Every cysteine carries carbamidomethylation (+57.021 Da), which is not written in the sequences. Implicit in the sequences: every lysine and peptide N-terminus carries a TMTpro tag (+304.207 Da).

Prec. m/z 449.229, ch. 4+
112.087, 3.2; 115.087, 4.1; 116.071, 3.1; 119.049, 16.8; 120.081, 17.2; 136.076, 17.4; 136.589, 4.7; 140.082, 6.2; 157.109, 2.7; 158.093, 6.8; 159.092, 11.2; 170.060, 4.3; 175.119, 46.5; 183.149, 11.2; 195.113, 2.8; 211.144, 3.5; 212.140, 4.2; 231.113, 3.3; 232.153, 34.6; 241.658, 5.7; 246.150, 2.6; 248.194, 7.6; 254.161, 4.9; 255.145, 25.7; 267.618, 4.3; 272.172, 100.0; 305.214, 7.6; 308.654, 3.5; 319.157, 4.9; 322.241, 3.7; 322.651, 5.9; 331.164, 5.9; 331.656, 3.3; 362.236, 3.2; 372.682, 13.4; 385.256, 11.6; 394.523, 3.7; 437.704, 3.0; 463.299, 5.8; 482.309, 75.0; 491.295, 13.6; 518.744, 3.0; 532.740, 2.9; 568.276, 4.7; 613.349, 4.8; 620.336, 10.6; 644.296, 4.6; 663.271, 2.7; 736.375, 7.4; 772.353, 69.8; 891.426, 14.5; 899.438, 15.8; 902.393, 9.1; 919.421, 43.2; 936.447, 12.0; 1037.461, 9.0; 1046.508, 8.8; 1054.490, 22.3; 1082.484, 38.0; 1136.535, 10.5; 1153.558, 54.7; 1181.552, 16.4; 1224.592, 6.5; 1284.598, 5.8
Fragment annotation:
y2	272.172
y4	482.309
b3	772.353
a6	1153.558
y1	175.119
b4	919.421
b5	1082.484
y2-NH3	255.145
a5	1054.490
imm Y	136.076
imm F	120.081
b6	1181.552
a4	891.426
b1	491.295
y3	385.256
int. PL-CO	183.149
imm W	159.092
b4-NH3	902.393
tag ion	305.214
y1-NH3	158.093
a1	463.299
y4++	241.658
y2-H2O	254.161
y5	613.349
y2++	136.589
b2	644.296
int. PL	211.144
imm R-NH3	112.087
y1-H2O	157.109
Best candidate: WEQFYVMPLPR and an aluminium ion in place of three protons (+23.958 Da), position not fixed by the fragments
ID confidence: 90%
Taxon: Python bivittatus

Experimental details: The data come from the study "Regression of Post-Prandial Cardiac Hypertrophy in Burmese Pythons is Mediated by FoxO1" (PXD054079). The specimen is from Python bivittatus. Recorded for this sample: material: heart ventricle tissue; mixed: pooled feeding timepoints (TMT multiplex). The sample was digested using trypsin. The spectra were recorded on Q Exactive HF-X. Fragments with a clear isotope pattern were recalculated as singly charged ions.